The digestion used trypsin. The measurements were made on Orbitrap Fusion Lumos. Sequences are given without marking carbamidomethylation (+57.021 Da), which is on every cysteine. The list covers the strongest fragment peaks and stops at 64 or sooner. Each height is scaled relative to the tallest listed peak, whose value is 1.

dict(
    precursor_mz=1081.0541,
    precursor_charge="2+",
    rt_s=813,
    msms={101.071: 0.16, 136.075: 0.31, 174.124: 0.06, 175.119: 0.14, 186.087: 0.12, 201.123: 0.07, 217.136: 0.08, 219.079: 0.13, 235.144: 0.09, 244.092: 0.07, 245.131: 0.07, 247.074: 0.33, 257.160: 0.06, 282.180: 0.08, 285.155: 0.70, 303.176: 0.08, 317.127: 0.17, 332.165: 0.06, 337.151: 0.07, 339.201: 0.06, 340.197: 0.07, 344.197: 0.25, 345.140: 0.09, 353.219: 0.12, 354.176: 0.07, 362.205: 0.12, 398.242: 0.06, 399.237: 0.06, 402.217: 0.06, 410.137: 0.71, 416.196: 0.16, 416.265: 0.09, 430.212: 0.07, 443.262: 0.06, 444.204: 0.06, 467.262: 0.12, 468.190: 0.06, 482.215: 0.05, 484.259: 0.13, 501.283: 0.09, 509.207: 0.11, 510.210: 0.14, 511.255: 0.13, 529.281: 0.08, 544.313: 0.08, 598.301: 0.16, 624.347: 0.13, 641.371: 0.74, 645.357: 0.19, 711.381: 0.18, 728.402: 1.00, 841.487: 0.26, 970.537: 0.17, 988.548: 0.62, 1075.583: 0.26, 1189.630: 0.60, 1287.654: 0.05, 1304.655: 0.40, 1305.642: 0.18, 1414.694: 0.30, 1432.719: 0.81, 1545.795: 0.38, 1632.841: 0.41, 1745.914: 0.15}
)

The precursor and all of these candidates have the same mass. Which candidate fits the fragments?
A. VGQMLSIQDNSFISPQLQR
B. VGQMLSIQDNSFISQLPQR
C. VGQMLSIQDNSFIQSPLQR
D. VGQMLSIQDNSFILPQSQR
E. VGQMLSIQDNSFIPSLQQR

Answer: A, VGQMLSIQDNSFISPQLQR. b and y ions that find a matching peak: 18 for A, 16 for B, 16 for C, 15 for D and 16 for E.

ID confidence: firm, 99%
Fragment assignments:
101.07  Imm-Q
175.12  y1
186.09  internal GQ
201.12  internal LS
217.14  internal ML-CO
244.09  internal QD
245.13  internal ML
257.16  a3
285.16  b3
303.18  y2
317.13  internal GQM
332.17  internal MLS
339.20  internal PQL
399.24  y3-NH3
416.20  b4
416.27  y3
430.21  internal GQML
467.26  internal PQLQ
501.28  a5
529.28  b5
544.31  y4
598.30  b6-H2O
624.35  y5-NH3
641.37  y5
711.38  b7-H2O
728.40  y6
841.49  y7
970.54  y8-H2O
988.55  y8
1075.58  y9
1189.63  y10
1304.66  y11
1414.69  y12-H2O
1432.72  y12
1545.80  y13
1632.84  y14
1745.91  y15